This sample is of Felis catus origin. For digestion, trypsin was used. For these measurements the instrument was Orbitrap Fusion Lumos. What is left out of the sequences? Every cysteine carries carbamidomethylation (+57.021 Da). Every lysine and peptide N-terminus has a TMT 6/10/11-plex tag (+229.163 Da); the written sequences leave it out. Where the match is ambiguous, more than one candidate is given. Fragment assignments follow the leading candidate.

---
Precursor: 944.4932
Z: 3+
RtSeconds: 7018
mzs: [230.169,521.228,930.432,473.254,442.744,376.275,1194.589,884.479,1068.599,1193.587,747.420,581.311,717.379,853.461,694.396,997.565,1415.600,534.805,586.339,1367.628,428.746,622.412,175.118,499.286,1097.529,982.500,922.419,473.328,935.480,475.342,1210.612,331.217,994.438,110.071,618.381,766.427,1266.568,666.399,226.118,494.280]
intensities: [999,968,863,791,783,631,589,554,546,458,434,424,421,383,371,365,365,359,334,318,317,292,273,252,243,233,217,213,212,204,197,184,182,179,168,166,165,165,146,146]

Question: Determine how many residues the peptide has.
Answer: Peptide length = 20 residues.

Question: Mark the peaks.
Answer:
376.275 y1 +K
766.427 y4 +NEF
853.461 y5 +S
982.500 y6 +Q(deam)
1097.529 y7 +D
1210.612 y8 +I
618.381 b3 +FLQ
747.420 b4 +E
884.479 b5 +H
442.744 b5^2
997.565 b6 +L
499.286 b6^2
1068.599 b7 +A
534.805 b7^2
1193.587 y8-NH3
110.071 imm H
230.169 intact tag
1194.589 y8-NH3 isotope

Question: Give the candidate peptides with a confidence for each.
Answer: FLQEHLAPQAQEIDQ(deam)SNEFK
Confidence in the match: 98%
Could also be: none

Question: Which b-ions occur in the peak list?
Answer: b3, b4, b5, b6 and b7.